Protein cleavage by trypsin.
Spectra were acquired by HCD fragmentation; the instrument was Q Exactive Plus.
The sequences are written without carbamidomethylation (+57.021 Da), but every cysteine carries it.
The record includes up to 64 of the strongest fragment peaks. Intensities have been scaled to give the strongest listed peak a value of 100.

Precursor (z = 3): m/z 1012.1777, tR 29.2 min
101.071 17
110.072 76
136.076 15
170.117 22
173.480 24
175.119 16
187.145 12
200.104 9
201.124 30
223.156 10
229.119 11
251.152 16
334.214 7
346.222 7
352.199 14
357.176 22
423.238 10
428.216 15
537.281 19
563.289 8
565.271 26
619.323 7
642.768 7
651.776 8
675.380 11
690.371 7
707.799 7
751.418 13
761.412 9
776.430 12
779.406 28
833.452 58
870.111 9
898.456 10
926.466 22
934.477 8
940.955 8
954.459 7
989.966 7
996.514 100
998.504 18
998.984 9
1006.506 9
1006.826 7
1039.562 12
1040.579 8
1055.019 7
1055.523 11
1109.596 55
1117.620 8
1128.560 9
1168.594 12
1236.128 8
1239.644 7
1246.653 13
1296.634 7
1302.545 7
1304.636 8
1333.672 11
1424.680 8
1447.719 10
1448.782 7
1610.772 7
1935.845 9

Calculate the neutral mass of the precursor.
3033.511 Da, the result of (m/z minus 1.00728) times 3.

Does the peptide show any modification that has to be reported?
Yes. To be listed: hydroxyisobutyrylation on K6.

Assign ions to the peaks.
175.119 -> y1, 675.380 -> y6, 776.430 -> y7, 833.452 -> y8, 996.514 -> y9, 1109.596 -> y10, 1246.653 -> y11, 1333.672 -> y12, 1447.719 -> y13, 1610.772 -> y14, 898.456 -> y16++, 1055.019 -> y19++, 1128.560 -> y20++, 229.119 -> b2, 357.176 -> b3, 428.216 -> b4, 565.271 -> b5, 779.406 -> b6, 926.466 -> b7, 1039.562 -> b8, 1168.594 -> b9, 1239.644 -> b10, 1296.634 -> b11, 989.966 -> y18-NH3++, 954.459 -> b16-H2O++, 201.124 -> a2, 537.281 -> a5, 1006.506 -> parent-NH3+++, 200.104 -> internal-QA, 223.156 -> internal-HL-CO, 251.152 -> internal-HL, 352.199 -> internal-HK(+86.04), 423.238 -> internal-AHK(+86.04), 101.071 -> imm. Q, 110.072 -> imm. H, 136.076 -> imm. Y, 1055.523 -> y19++ iso1

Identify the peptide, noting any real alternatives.
DIQAHK(+86.04)FIEAGQYNSHLYGTSVQSVR
Confidence: 90%
Next best: n/a

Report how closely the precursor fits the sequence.
From the calculated m/z, 1012.1721, an error of +5.5 ppm follows.

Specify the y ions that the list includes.
y1, y6, y7, y8, y9, y10, y11, y12, y13, y14, y16, y19 and y20.